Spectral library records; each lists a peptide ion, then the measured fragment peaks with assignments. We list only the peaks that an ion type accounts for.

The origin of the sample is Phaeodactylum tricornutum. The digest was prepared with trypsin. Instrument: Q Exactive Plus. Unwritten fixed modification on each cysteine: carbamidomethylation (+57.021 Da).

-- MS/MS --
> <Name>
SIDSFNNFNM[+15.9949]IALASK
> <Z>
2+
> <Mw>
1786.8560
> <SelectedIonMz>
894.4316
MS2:
129.102 = 43 "y1-H2O"
130.086 = 14 "y1-NH3"
147.112 = 26 "y1"
157.132 = 6 "IA-CO internal"
159.077 = 9 "AS internal"
173.128 = 100 "a2"
185.127 = 7 "IA internal"
201.122 = 47 "b2"
203.065 = 11 "DS internal"
207.111 = 9 "SF-CO internal"
216.131 = 10 "y2-H2O"
229.117 = 7 "ID internal"
234.144 = 45 "y2"
235.106 = 10 "SF internal"
262.117 = 10 "FN internal"
298.140 = 8 "b3-H2O"
305.181 = 56 "y3"
316.149 = 20 "b3"
385.170 = 10 "b4-H2O"
403.182 = 11 "b4"
418.263 = 29 "y4"
489.301 = 33 "y5"
602.386 = 11 "y6"
863.464 = 19 "y8"
1010.534 = 12 "y9"
1060.570 = 8 "y10-CH4SO"
1124.581 = 9 "y10"
1174.619 = 12 "y11-CH4SO"
1238.616 = 12 "y11"
Confidence in the match: confident